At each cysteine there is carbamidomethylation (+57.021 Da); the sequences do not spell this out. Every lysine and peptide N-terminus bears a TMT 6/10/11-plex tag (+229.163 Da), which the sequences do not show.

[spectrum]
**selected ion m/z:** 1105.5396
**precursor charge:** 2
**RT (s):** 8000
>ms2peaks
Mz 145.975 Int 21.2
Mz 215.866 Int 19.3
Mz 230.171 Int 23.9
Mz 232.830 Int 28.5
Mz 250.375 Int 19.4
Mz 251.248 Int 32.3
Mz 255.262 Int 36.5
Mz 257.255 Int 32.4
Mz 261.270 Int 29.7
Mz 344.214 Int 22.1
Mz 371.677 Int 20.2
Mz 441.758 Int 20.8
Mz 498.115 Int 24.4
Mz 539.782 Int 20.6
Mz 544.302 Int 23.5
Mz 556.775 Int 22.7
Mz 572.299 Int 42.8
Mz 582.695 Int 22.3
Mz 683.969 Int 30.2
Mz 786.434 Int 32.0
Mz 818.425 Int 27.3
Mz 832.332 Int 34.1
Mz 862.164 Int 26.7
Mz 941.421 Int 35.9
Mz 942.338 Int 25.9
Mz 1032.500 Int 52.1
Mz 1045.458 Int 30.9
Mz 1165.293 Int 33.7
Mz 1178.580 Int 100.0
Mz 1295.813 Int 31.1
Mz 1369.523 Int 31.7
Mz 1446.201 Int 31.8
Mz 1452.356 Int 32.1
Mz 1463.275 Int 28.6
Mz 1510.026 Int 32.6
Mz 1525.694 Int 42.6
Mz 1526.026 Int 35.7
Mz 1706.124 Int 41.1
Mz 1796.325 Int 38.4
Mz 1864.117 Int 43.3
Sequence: NNNLTMDLANANVEYER (90%)
PTMs: only the fixed ones | Formula: C89[13C]4H149N26[15N]O33S | Monoisotopic mass: 2209.0636 Da | Precursor error: +0.5 ppm | Explained intensity: 26% | Backbone bonds with an ion: 5 of 16 | Protein's organism: Mytilus galloprovincialis | Measured neutral mass: 2209.065 Da | Stretches of unproven order: M6-D7, L8-R17
Annotation: 230.171 cleaved tag; 344.214 b1; 544.302 a3; 572.299 b3; 786.434 b5; 1032.500 b7; 1178.580 y10; 1525.694 y13

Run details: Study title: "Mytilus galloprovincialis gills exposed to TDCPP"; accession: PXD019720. In terms of species, the sample is from Mytilus galloprovincialis. Experimental condition: run type: fraction series; material: gills; mixed conditions: control, solvent control (acetone) and TDCPP 10 µg/L at 7 and 28 days; extract: high pH reversed-phase peptide fraction; fraction: fraction 3. The sample was digested using trypsin. Instrument for these spectra: LTQ Orbitrap Elite.